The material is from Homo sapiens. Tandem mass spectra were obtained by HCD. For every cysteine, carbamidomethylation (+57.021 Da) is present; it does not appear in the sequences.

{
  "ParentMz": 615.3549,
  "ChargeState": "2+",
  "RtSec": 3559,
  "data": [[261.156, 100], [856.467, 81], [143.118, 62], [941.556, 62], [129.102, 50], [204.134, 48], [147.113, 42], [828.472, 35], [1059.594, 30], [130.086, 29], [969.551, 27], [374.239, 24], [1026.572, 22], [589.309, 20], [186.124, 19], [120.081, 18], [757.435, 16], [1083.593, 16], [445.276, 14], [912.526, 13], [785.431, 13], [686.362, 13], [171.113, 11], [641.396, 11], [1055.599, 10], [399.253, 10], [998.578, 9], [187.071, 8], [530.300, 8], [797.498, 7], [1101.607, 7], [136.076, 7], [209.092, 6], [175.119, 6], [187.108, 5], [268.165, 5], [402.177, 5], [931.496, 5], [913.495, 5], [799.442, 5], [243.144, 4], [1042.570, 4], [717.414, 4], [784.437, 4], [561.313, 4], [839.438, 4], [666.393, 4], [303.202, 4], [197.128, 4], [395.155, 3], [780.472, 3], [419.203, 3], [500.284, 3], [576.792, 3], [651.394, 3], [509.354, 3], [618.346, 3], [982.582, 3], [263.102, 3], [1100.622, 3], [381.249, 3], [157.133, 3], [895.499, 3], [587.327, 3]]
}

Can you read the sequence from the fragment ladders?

In neutral form, the 2+ precursor at m/z 615.3549 has a mass of 1228.695 Da.

y ladder as read from the C-terminus, with water plus a proton (19.018) as the base:
y1 147.113: +128.095 = K
y2 204.134: +57.021 = G
y3 261.156: +57.022 = G
y4 374.239: +113.083 = L/I
y5 445.276: +71.037 = A
y7 641.396: +196.120 = a gap that fits P + V (order open)
y8 797.498: +156.102 = R
y9 912.526: +115.028 = D
y10 1059.594: +147.068 = F
Gap between the last y ion and the whole peptide (MH+): 170.11 = a gap that fits A + V, or G + L/I (order open)

b ions read from the N-terminal end; the starting point is a proton (1.007):
b2 171.113: +170.106 = a gap that fits A + V, or G + L/I (order open)
b(n) 589.309: +418.196 = residues not identified by this step
b(n) 686.362: +97.053 = P
b(n) 785.431: +99.069 = V
b(n) 856.467: +71.036 = A
b(n) 969.551: +113.084 = L/I
b(n) 1026.572: +57.021 = G
b(n) 1083.593: +57.021 = G
Mass difference, last b ion to MH+ minus H2O: 128.10 = K

Putting the steps together: [gap 170.106]FDRPVALGGK. This is not a full sequence. Any L could be I.

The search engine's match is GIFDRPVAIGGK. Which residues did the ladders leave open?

- GI: calculated 170.106, observed 170.106
Peptide mass: 1228.693 Da (calculated).

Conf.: 99%
Marked peaks:
261.156 y3
856.467 b8
143.118 a2
941.556 a9
129.102 y1-H2O
204.134 y2
147.113 y1
828.472 a8
1059.594 y10
130.086 y1-NH3
969.551 b9
374.239 y4
1026.572 b10
589.309 b5
186.124 y2-H2O
120.081 imm. F
757.435 a7
1083.593 b11
445.276 y5
912.526 y9
785.431 b7
686.362 b6
171.113 b2
641.396 y7
1055.599 a11
399.253 y8^2
998.578 a10
530.300 y10^2
797.498 y8
187.108 y2-NH3
268.165 internal PVA
243.144 y3-H2O
1042.570 y10-NH3
561.313 a5
839.438 b8-NH3
197.128 internal PV
780.472 y8-NH3
419.203 internal FDR
263.102 internal FD
381.249 internal PVAI
895.499 y9-NH3